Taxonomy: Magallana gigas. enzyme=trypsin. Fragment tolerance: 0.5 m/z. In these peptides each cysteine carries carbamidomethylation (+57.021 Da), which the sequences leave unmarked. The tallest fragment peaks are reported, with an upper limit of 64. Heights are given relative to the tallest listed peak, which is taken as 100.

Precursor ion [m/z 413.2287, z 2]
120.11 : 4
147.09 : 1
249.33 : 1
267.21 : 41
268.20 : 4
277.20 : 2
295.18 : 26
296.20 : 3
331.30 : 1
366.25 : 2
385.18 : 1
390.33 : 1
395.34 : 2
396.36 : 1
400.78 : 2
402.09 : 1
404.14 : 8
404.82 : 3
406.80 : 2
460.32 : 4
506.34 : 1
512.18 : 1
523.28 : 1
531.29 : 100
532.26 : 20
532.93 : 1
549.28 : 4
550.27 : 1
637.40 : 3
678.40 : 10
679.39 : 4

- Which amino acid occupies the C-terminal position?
  The residue is lysine (K).

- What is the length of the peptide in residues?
  The peptide has 7 residues.

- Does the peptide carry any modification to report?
  Modifications to report: none.

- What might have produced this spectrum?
  FFAEIAK (prob. 99%)

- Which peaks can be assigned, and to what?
  267.21: a2, 295.18: b2, 331.30: y3, 404.14: precursor-18(2+), 460.32: y4, 531.29: y5, 532.26: y5 M+1, 678.40: y6, 679.39: b6

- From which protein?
  beta-N-acetylhexosaminidase (A0A8W8HTQ4), residues 311 to 317; number of other genes with the same peptide: 7.

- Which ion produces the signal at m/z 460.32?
  The ion y4 accounts for m/z 460.32: the last 4 residues (EIAK), charge 1+.

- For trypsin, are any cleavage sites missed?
  None.

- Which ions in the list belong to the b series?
  b2 and b6.